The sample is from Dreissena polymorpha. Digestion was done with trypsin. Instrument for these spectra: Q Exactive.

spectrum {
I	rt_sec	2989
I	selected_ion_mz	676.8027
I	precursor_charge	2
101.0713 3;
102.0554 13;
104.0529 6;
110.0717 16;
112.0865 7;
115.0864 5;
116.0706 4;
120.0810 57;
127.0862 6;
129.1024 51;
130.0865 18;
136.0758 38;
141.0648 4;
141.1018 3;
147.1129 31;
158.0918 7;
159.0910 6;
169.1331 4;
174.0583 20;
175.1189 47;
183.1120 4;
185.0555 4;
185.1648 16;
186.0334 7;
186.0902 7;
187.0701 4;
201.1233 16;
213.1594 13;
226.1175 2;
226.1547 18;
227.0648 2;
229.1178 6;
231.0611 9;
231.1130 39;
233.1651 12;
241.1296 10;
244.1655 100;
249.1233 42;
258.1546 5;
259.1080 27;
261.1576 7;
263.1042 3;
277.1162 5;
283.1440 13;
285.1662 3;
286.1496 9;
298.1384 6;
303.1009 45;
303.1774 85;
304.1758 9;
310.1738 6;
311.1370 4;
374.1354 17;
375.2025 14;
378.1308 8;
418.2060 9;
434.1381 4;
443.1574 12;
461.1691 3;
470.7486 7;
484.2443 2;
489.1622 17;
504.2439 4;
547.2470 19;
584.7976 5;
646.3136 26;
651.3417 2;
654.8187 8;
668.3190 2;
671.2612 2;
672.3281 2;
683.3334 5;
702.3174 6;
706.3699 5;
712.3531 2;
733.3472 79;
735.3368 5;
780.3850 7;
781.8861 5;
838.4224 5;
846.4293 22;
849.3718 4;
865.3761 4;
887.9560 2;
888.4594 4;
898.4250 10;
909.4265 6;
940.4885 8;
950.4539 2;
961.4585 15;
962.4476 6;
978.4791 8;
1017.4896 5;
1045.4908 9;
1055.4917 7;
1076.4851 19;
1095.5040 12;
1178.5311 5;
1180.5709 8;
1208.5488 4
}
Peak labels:
- imm Q, 101.07
- a1, 102.06
- imm R-NH3, 112.09
- imm F, 120.08
- y1-NH3, 158.09
- y1, 175.12
- a2, 249.12
- b2-H2O, 259.11
- b2, 277.12
- y2-H2O, 285.17
- y2-NH3, 286.15
- y2, 303.18
- b3-H2O, 374.14
- int(FDD), 378.13
- y3, 418.21
- b4-H2O, 489.16
- y4, 547.25
- y5, 646.31
- y6, 733.35
- y7, 846.43
- y8, 961.46
- y9, 1076.49
Top candidate: EFDDLSVEDQR [very high]
Modified residues: none; Elemental formula: C56H85N15O24; Precursor mass error: +1.2 ppm; Explained intensity: 40%; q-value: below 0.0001; Protein match: P-type Ca(2+) transporter (DPMN_011761, A0A9D4N6R8); Residues: 561-571; Organism: Dreissena polymorpha; Neutral mass: 1351.591 Da